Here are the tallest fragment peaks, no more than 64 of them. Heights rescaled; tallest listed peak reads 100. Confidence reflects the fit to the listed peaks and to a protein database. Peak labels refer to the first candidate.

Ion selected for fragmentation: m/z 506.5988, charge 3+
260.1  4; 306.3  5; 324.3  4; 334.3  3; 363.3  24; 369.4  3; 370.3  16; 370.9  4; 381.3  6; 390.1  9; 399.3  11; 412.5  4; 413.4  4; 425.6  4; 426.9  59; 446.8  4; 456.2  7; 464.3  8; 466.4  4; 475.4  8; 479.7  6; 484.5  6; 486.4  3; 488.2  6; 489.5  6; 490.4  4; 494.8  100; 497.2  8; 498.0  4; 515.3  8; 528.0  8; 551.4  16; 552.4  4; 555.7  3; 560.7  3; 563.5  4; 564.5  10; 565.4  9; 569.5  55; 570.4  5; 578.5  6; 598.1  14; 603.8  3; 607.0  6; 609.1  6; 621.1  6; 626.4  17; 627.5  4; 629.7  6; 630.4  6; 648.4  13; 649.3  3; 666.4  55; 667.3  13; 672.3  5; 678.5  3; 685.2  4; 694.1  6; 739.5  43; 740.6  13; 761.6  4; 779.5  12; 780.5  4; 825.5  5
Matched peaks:
| m/z | ion |
|---|---|
| 426.9 | b9++ |
| 666.4 | y6+ |
| 569.5 | b6+ or b12-H2O++ |
| 739.5 | b8+ |
| 363.3 | y3+ |
| 626.4 | b7+ |
| 370.3 | b8++ |
| 551.4 | y5+ |
| 598.1 | b13-H2O++ |
| 648.4 | y6-H2O+ |
| 740.6 | b8+ 13C |
| 667.3 | y6+ 13C |
| 779.5 | y7+ |
| 390.1 | y7++ |
| 528.0 | b11++ |
| 464.3 | y4+ |
| 306.3 | y2+ |
| 627.5 | b7+ 13C |
| 446.8 | y8++ |
| 780.5 | y7+ 13C |
| 260.1 | b3+ |
| 552.4 | y5+ 13C |
Likeliest peptide: MGAPVIGLIDSTGMR
Match probability: 99%
Runners-up: nothing close
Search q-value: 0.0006
Protein match: Acetyl-CoA carboxylase, carboxyltransferase component (SAMN02745229_02303, A0A1M5ZIK5)
Residues: 90-104
Protein's organism: Butyrivibrio fibrisolvens
Residues the ladder does not order: M1-A3, P4-G7, M14-R15

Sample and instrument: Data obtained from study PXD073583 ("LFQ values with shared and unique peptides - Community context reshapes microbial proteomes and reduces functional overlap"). The proteins were cleaved with trypsin. Dissociation method: CID. The fragment scans are low resolution (about ±0.5 m/z).